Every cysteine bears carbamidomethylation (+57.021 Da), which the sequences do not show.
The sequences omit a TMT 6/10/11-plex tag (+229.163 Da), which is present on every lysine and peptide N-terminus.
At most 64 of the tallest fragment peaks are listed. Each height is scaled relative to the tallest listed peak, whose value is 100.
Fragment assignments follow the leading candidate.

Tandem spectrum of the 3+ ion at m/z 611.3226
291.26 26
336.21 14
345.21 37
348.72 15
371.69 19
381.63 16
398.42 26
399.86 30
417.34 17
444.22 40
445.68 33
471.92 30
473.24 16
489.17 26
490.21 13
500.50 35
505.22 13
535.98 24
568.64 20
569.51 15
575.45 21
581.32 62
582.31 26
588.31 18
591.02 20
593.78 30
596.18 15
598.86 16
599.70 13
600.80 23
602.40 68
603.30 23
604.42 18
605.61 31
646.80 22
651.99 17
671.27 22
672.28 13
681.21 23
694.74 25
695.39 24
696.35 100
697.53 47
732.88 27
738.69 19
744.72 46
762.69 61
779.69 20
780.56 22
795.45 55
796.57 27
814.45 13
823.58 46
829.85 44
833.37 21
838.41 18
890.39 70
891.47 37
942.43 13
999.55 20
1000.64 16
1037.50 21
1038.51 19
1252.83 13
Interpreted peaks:
- 696.35: y6
- 890.39: b6
- 602.40: b3
- 581.32: y5
- 795.45: y7
- 697.53: y6 iso1
- 744.72: b11^2
- 829.85: b13^2
- 444.22: y4
- 345.21: y3
- 891.47: b6 iso1
- 500.50: y9^2
- 605.61: parent-H2O^3
- 471.92: y8^2
- 796.57: y7 iso1
- 291.26: y5^2
- 398.42: y7^2
- 489.17: b2
- 582.31: y5 iso1
- 694.74: b10^2
- 535.98: y10^2
- 603.30: b3 iso1
- 1037.50: b7
- 833.37: b5
- 999.55: y9
- 1000.64: y9 iso1
- 348.72: y6^2
- 942.43: y8
Proposed peptide: QMICAGFVDHVAVR 0.99
Mods: only the fixed ones
Elemental formula: C77[13C]4H131N22[15N]O21S2
Precursor error: +1.3 ppm
Backbone bonds with an ion: 11 of 13
Source protein: Probable ATP-dependent RNA helicase DHR1 (ECM16, Q04217)
Location: 1082-1095
Order taken from the database: Q1-M2, A12-V13

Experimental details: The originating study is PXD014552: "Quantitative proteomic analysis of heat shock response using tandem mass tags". The sample originates from Saccharomyces cerevisiae. Sample conditions: run type: fraction series; method: TMT 2-plex, multinotch SPS-MS3, Orbitrap Fusion; fraction: super-fraction 6. The fragment scans are low resolution (about ±0.5 m/z).